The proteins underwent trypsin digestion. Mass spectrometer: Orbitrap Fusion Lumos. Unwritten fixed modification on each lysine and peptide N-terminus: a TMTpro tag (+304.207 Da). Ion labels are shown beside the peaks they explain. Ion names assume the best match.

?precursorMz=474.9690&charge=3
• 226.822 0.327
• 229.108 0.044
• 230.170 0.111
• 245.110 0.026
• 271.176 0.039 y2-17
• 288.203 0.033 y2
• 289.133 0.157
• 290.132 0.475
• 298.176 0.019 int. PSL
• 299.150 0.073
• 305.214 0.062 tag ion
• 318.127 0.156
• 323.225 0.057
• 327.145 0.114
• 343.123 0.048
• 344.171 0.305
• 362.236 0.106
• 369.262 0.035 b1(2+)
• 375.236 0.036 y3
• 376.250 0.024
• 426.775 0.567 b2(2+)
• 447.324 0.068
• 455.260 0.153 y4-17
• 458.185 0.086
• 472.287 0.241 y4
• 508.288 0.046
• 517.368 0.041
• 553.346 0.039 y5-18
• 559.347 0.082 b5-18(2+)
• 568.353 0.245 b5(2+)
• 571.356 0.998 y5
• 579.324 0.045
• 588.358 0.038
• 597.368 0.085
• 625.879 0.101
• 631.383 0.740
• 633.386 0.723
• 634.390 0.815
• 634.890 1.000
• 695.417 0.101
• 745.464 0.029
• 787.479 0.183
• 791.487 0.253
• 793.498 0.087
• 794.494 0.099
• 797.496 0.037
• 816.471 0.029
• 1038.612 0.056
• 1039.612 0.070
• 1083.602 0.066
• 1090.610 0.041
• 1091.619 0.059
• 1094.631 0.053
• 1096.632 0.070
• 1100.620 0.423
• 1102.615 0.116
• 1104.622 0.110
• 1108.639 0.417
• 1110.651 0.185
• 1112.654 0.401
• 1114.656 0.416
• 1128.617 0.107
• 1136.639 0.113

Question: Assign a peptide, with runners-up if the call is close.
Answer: KDVPSLR, probability 0.99

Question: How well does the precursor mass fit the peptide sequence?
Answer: Referenced to the computed m/z of 474.9690, the error is 0.0 ppm.